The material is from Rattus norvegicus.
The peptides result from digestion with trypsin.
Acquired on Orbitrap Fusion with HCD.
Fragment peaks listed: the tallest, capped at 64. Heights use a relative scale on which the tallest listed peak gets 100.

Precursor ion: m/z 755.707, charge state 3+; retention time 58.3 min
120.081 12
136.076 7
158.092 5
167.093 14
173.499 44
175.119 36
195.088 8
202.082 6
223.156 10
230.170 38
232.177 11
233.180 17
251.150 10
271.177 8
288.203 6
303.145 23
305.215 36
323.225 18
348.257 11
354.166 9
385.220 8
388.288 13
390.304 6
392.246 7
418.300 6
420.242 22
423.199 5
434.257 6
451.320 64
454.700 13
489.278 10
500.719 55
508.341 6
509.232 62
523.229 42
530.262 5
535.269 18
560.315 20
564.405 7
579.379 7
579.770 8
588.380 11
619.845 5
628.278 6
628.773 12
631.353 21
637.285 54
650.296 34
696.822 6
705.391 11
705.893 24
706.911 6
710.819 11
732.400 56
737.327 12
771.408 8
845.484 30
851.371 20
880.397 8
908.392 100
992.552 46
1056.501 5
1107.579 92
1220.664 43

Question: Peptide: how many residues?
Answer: Residue count: 18.

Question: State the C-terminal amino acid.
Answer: The residue is arginine (R).

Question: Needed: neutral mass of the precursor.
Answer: With 1.00728 as the proton mass, (m/z − 1.00728) × 3 = 2264.099 Da.

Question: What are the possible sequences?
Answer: {"[TMTpro]-DDDSNGHIDFITAASNLR": "99%"}

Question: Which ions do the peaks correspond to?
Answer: 120.081: imm F; 158.092: y1-NH3; 167.093: internal-GH-CO; 175.119: y1; 195.088: internal-GH; 202.082: internal-SN; 223.156: internal-HI-CO; 251.150: internal-HI; 271.177: y2-NH3; 288.203: y2; 305.215: whole tag; 385.220: y3-NH3; 392.246: a1; 420.242: b1; 423.199: internal-GHID; 489.278: y4; 523.229: b7++; 535.269: b2; 560.315: y5; 579.770: b8++; 628.278: b9-H2O++; 628.773: b9-NH3++; 631.353: y6; 637.285: b9++; 650.296: b3; 710.819: b10++; 732.400: y7; 737.327: b4; 845.484: y8; 851.371: b5; 880.397: a6; 908.392: b6; 992.552: y9; 1107.579: y10; 1220.664: y11

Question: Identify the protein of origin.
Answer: Ubiquitin-like modifier activating enzyme 6 (Uba6, A0ABK0LTY5), residues 1116 to 1133.

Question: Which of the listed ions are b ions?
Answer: b1, b2, b3, b4, b5, b6, b7, b8, b9 and b10.

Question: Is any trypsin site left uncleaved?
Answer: Zero missed sites.